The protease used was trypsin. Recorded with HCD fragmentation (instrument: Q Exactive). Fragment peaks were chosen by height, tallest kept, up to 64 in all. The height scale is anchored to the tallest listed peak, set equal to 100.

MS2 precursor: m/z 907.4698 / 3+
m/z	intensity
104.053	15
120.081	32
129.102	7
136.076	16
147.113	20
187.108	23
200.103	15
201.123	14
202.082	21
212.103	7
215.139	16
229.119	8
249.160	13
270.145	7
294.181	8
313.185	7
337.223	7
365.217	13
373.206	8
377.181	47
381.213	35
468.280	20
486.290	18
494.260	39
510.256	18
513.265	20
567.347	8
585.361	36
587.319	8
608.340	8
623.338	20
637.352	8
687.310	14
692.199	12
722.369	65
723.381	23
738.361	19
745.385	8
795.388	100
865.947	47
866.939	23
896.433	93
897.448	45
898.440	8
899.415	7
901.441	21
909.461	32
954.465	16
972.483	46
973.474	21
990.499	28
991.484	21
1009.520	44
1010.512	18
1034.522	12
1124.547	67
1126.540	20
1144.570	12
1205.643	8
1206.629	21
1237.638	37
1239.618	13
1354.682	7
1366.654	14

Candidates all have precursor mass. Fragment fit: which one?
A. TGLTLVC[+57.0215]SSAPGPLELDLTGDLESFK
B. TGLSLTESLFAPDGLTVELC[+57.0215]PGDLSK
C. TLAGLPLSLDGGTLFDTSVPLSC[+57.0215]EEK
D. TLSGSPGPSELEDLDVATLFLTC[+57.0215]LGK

A, TGLTLVC[+57.0215]SSAPGPLELDLTGDLESFK.

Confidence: 0.90
Matched peaks:
120.08: imm F
129.10: y1-H2O
147.11: y1
201.12: int LD-CO
215.14: int LT
229.12: int LD
294.18: y2
365.22: int PGPL
373.21: b4
381.21: y3
468.28: b5-H2O
486.29: b5
494.26: int PGPLE
510.26: y4
567.35: b6-H2O
585.36: b6
623.34: y5
738.36: y6
745.39: b7
795.39: y7
865.95: y16^2+
896.43: y8
901.44: precursor-H2O^3+
972.48: b10-H2O
990.50: b10
1009.52: y9
1124.55: y10
1126.54: b12-H2O
1144.57: b12
1237.64: y11
1354.68: b14
1366.65: y12